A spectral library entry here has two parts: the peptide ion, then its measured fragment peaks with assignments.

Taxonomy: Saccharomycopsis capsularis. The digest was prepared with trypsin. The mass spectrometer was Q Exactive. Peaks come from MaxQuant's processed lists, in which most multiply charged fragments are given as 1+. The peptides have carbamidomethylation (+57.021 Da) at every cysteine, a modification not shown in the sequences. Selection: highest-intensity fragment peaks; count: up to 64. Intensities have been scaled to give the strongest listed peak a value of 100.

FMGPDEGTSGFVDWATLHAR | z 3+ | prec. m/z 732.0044
101.071 5
103.054 4
104.053 6 immonium M
110.071 24 immonium H
120.080 100 immonium F
127.087 20 int(GP-CO)
129.102 21
130.065 12
130.086 7
136.075 48
147.113 17
155.081 12 int(GP)
157.097 7
157.133 6
158.096 10
159.091 45 immonium W
165.047 5
173.091 4 int(AT)
175.118 23 y1
185.091 9 int(PD-CO)
186.123 5
187.143 5
200.139 7
201.123 5
203.117 98
213.086 23 int(PD)
214.052 5
228.133 9
231.112 4
244.165 5
246.156 16 y2
246.180 4
249.087 6
251.120 58 a2
251.147 5 int(LH)
270.107 27 int(GPD)
274.118 9 int(DW-CO)
279.116 12 b2
283.141 5
292.129 8 int(SGF)
302.114 4 int(DW)
359.173 4
361.041 20
363.040 6
381.145 5
383.214 30 y3
399.150 10 int(GPDE)
485.247 7 y8(2+)
496.295 20 y4
597.344 57 y5
623.336 5
668.381 49 y6
692.310 4
723.831 8
759.877 5
854.463 21 y7
854.927 4
855.444 16
881.389 5
958.944 5
969.488 45 y8
1068.545 8 y9
1069.526 5
1359.662 5 y12
Probability correct: 99%